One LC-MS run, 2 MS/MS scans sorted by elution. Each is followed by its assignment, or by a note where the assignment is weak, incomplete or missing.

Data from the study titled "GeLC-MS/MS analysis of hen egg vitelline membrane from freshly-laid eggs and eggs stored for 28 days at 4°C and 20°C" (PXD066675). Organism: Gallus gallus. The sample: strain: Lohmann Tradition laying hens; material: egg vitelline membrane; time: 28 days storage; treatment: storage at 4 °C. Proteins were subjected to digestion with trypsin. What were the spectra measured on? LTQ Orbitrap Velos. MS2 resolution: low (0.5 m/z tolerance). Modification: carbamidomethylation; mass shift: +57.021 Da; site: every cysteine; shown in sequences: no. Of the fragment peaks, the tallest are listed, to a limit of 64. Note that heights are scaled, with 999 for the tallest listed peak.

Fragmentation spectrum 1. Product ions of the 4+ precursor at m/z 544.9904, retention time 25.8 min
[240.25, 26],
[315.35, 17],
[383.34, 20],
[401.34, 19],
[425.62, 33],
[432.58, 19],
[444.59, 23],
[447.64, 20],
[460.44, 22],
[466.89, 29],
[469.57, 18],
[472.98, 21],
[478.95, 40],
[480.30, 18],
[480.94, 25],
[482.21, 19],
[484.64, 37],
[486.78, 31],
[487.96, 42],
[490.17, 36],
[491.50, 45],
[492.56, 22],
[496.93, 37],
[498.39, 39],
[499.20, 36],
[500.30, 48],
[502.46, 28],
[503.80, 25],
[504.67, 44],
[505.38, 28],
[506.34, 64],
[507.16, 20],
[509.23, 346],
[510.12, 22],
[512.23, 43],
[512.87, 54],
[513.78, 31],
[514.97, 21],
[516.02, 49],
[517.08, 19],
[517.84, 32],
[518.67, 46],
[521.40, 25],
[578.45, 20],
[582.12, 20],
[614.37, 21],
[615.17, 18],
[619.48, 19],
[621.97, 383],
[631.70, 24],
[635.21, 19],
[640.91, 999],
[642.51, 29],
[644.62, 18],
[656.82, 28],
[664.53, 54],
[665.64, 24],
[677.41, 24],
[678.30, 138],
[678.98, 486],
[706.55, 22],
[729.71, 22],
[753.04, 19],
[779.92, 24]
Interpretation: no confident match

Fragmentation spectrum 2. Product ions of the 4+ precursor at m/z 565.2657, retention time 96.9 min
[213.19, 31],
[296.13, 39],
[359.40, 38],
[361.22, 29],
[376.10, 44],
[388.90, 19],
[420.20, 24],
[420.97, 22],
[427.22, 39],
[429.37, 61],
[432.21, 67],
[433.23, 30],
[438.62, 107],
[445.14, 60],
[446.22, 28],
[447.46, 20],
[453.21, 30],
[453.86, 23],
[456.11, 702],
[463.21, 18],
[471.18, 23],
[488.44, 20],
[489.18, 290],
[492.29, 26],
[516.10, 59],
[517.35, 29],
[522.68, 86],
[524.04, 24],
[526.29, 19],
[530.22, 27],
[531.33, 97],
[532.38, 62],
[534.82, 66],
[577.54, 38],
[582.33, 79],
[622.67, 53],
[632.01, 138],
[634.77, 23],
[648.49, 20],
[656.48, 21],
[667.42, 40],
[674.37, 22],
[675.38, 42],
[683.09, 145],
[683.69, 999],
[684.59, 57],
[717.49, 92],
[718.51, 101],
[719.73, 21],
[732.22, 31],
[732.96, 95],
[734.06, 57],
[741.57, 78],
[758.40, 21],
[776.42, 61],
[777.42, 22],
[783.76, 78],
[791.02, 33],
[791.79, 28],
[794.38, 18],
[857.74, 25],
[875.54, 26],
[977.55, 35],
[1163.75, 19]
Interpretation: no confident match